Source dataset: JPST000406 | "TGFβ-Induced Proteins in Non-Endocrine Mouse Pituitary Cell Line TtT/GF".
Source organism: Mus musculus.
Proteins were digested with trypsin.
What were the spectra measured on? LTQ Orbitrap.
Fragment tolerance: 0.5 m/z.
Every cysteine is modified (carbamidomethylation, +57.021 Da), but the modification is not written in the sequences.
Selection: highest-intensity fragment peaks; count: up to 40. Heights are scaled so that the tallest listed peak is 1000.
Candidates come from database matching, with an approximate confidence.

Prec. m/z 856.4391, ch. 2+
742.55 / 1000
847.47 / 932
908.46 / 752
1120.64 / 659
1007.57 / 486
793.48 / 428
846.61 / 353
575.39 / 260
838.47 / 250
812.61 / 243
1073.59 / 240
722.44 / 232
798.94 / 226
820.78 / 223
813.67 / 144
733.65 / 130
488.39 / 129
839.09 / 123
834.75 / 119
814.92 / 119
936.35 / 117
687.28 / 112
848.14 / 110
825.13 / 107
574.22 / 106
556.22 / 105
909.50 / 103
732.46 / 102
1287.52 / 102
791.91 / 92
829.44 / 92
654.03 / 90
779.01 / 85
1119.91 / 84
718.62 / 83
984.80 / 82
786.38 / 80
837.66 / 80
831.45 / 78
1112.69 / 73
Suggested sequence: EFESVLVDAFSHVAR[Label:13C(6)]
Confidence: high, 99%
Modifications: a heavy SILAC label on R15; Elemental formula: C71[13C]6H116N20O24; Precursor error: -2.1 ppm; Intensity explained: 51%; Source protein: Regulation of nuclear pre-mRNA domain-containing protein 1B (Rprd1b, Q9CSU0); Protein's organism: Mus musculus; Observed mass: 1710.864 Da; Stretches of unproven order: S4-V5, H12-R15
Fragment matches: 488.39 [y4], 575.39 [y5], 722.44 [y6], 793.48 [y7], 908.46 [y8], 1007.57 [y9], 1120.64 [y10], 654.03 [y12 2+], 718.62 [y13 2+], 791.91 [y14 2+], 574.22 [b5-H2O], 687.28 [b6-H2O], 786.38 [b7-H2O], 847.47 [p-H2O 2+], 909.50 [y8 13C]